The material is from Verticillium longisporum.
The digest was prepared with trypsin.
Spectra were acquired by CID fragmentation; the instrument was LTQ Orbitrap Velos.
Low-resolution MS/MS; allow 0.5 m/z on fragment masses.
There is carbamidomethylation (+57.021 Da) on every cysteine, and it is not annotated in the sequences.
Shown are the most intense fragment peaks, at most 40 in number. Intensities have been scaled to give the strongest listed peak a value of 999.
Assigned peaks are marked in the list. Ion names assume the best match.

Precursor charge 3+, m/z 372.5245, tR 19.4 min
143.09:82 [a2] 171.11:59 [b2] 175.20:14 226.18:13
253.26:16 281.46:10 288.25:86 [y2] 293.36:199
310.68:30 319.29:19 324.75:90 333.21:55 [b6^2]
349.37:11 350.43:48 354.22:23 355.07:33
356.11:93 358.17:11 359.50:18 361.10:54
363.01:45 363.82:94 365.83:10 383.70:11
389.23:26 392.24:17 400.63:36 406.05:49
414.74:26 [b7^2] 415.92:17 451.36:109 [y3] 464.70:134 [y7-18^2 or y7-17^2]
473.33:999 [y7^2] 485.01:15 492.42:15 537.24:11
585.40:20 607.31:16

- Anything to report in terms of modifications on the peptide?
  No, nothing to report.

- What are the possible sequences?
  GIDHNQYIR
Confidence in the match: 99%
Alternative assignments: none

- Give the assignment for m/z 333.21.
  m/z 333.21 is labelled b6^2, which refers to the first 6 residues (GIDHNQ), charge 2+.

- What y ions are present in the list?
  y2, y3 and y7.

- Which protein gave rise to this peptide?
  Cutinase (BN1708_000531, A0A0G4LDC1), residues 489 to 497; number of other genes with the same peptide: 4.

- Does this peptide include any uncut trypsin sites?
  Zero.